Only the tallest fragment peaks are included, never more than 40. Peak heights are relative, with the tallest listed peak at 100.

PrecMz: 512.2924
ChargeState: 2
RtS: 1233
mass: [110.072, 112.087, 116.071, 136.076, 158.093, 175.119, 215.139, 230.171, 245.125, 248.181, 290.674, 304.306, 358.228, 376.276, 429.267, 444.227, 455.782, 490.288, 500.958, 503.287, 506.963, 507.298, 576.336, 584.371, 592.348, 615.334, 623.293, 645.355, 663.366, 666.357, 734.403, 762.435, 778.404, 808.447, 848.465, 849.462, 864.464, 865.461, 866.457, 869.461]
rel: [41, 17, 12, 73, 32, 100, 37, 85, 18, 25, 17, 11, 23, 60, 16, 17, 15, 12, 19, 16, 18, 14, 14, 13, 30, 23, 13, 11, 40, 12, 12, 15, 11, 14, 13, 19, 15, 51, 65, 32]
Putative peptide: (tmt)-QAFSVSR
Conf.: confident, 99%
Close rivals: -
Modifications: a TMT 6/10/11-plex tag on the N-terminus | Molecular formula: C42[13C]4H75N12[15N]O13 | Mass error: -0.9 ppm | Cleavages seen: 6 of 6 | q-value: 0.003 | Protein match: All-trans-retinol 13,14-reductase (Retsat, Q8VHE9) | Taxon: Rattus norvegicus
Marked peaks: 112.087: imm(R-NH3); 158.093: y1-NH3; 175.119: y1; 230.171: cleaved tag; 245.125: y2-NH3; 358.228: b1; 429.267: b2; 503.287: precursor-H2O²⁺; 576.336: b3; 645.355: b4-H2O; 663.366: b4; 666.357: y6; 762.435: b5; 849.462: b6

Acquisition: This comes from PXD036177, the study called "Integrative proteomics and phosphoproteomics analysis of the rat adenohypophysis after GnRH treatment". Taxonomy: Rattus norvegicus. Conditions of this sample: material: adenohypophysis; multiplexed conditions: negative control and GnRH (gonadorelin) treated. Proteins were cut into peptides with trypsin. Fragment spectra were generated by HCD and measured on Q Exactive HF.